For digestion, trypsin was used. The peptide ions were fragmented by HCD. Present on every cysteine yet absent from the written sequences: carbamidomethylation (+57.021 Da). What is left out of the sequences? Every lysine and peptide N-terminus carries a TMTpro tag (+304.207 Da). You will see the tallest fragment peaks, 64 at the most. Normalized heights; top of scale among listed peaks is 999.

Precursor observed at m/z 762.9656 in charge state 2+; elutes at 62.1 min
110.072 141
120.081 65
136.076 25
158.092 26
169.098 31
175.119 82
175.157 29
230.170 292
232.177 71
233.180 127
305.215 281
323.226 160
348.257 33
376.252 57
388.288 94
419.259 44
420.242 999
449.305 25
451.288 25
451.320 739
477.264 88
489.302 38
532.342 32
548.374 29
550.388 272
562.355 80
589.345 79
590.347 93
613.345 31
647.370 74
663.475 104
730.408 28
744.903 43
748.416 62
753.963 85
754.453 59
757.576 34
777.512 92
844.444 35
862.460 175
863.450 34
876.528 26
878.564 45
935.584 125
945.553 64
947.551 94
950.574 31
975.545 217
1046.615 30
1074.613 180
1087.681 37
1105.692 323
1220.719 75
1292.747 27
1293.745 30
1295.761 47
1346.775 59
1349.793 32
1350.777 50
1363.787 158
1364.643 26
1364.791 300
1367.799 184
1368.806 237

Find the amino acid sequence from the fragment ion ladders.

The 2+ precursor ion, m/z 762.9656, has neutral mass 1523.917 Da.

y series read C-terminus first; origin at water plus a proton (19.018):
y1 451.320: +432.302 = K(+304.21)
y2 550.388: +99.068 = V
y3 663.475: +113.087 = L/I
y4 777.512: +114.037 = N
y5 878.564: +101.052 = T
y6 935.584: +57.020 = G
y8 1105.692: +170.108 = a gap consistent with A + V, or G + L/I
MH+ - last y ion: 419.23 = tentatively D, after taking off the terminal +304.21

The b ladder begins at 1.007 (a proton) and is read from the N-terminus:
b1 420.242: +419.235 = tentatively D, after taking off the terminal +304.21
b2 477.264: +57.022 = G
b3 590.347: +113.083 = L/I
b4 647.370: +57.023 = G
b5 748.416: +101.046 = T
b6 862.460: +114.044 = N
b7 975.545: +113.085 = L/I
b8 1074.613: +99.068 = V
Spacing between the final b ion and MH+ minus water: 432.30 = K(+304.21)

Sequence with mass gaps: (419.235 Da)GLGTNLVK. Leu and Ile weigh the same, so both are written L.

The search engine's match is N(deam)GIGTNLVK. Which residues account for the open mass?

(tmtpro)-N(deam) accounts for the 419.235 gap (calc. 419.234).
Total: 1523.917 Da calculated, 1523.917 Da from the precursor.

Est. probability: 99%
Peak assignments:
| m/z | ion |
|---|---|
| 451.320 | y1 |
| 550.388 | y2 |
| 663.475 | y3 |
| 777.512 | y4 |
| 878.564 | y5 |
| 935.584 | y6 |
| 1105.692 | y8 |
| 420.242 | b1 |
| 477.264 | b2 |
| 590.347 | b3 |
| 647.370 | b4 |
| 748.416 | b5 |
| 862.460 | b6 |
| 975.545 | b7 |
| 1074.613 | b8 |
| 1087.681 | y8-H2O |
| 730.408 | b5-H2O |
| 844.444 | b6-H2O |
| 562.355 | a3 |
| 947.551 | a7 |
| 1046.615 | a8 |
| 753.963 | precursor-H2O++ |
| 754.453 | precursor-NH3++ |
| 305.215 | intact tag |